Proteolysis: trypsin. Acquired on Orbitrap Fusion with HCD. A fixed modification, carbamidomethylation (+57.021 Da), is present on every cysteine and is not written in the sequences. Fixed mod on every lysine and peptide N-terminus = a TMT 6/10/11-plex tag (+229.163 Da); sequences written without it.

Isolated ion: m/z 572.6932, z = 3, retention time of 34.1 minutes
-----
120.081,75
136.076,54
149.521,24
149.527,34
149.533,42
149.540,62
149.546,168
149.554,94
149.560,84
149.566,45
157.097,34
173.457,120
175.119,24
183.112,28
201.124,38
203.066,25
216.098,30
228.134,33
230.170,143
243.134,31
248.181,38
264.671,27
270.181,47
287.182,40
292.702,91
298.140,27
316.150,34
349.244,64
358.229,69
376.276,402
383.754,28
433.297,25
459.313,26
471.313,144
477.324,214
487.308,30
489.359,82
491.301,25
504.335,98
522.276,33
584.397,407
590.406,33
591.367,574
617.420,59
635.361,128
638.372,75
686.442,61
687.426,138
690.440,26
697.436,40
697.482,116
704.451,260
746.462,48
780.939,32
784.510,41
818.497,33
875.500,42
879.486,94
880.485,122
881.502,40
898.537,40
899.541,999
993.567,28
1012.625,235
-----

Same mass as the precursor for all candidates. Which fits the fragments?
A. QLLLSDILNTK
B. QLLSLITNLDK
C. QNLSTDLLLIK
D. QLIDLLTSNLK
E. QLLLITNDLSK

(A)

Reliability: 0.99
Ion assignments: 183.112 LS-H2O internal, 201.124 LS internal, 203.066 SD internal, 216.098 NT internal, 228.134 LN internal, 230.170 cleaved tag, 287.182 y3-H2O++, 298.140 LSD-H2O internal, 316.150 LSD internal, 358.229 b1, 376.276 y1, 459.313 y2-H2O, 471.313 b2, 477.324 y2, 584.397 b3, 591.367 y3, 686.442 y4-H2O, 687.426 y4-NH3, 697.482 b4, 704.451 y4, 784.510 b5, 899.541 b6, 1012.625 b7